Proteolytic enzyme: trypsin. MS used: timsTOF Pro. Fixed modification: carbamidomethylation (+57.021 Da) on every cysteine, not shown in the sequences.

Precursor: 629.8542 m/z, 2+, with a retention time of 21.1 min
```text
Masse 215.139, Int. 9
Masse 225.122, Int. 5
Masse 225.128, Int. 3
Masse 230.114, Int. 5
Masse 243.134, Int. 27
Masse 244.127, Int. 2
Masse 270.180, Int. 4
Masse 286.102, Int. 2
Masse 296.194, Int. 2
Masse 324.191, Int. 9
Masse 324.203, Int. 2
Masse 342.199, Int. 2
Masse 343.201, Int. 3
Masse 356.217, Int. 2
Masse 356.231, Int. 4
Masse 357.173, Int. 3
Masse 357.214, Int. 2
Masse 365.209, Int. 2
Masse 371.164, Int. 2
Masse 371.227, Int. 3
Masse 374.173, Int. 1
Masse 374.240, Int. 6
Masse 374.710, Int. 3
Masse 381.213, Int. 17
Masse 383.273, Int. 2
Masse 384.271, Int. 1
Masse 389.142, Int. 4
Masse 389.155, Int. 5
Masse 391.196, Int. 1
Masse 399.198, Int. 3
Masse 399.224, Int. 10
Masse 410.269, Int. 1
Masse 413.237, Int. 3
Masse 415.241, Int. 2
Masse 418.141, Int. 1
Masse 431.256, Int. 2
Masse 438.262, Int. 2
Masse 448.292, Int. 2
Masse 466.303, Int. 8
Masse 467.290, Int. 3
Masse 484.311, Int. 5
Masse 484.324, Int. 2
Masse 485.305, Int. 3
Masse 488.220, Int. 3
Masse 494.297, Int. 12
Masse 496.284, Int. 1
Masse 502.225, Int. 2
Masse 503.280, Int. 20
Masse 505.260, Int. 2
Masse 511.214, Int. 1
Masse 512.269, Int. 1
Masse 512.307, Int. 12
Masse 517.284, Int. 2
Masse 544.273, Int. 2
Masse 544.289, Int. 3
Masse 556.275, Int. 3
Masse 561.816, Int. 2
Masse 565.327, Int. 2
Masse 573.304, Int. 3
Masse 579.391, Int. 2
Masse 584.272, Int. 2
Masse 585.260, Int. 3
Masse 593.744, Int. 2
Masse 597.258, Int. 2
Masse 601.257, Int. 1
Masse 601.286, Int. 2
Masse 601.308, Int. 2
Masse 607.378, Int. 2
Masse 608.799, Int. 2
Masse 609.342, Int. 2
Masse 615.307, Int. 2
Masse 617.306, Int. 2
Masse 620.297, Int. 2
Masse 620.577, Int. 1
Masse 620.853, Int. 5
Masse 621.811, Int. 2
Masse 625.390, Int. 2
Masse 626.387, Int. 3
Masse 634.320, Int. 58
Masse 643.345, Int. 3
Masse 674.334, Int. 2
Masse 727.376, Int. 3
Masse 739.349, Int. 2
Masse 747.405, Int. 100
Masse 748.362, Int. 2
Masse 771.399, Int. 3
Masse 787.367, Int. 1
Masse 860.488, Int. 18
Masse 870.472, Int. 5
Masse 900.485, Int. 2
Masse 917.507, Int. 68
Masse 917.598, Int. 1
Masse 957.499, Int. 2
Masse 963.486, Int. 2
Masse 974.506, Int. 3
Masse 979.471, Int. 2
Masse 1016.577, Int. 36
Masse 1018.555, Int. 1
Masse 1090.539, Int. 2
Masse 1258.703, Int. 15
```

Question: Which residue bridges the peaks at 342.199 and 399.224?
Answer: Spacing 57.025 -> glycine (G), residue mass 57.021.

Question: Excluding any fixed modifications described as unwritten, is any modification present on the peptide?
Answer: Nope.

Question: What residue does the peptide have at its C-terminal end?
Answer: The residue is lysine (K).

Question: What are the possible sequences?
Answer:
1. ELVGIIMEQVK, 99%

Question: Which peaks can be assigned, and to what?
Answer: {"747.405": "y6", "917.507": "y8", "634.320": "y5", "1016.577": "y9", "243.134": "b2", "503.280": "y4", "860.488": "y7", "381.213": "b4-H2O", "1258.703": "prec", "494.297": "b5-H2O", "512.307": "b5", "399.224": "b4", "215.139": "a2", "324.191": "b3-H2O", "374.240": "y3", "225.122": "b2-H2O", "620.853": "prec-H2O 2+", "484.311": "a5", "356.231": "y3-H2O", "270.180": "internal LVG", "488.220": "internal MEQV", "371.227": "a4", "900.485": "y8-NH3", "357.214": "y3-NH3", "342.199": "b3", "625.390": "b6", "607.378": "b6-H2O", "565.327": "y10 2+", "374.173": "internal IME"}

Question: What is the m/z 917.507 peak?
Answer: m/z 917.507: y8, the last 8 residues (GIIMEQVK), charge 1+.

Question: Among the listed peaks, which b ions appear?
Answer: b2, b3, b4, b5 and b6.

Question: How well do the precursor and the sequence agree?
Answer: The theoretical m/z is 629.8574, which gives an error of -5.1 ppm.

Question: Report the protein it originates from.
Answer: Protein serine/threonine phosphatase (Amuc_0797, B2UQ96), residues 226 to 236.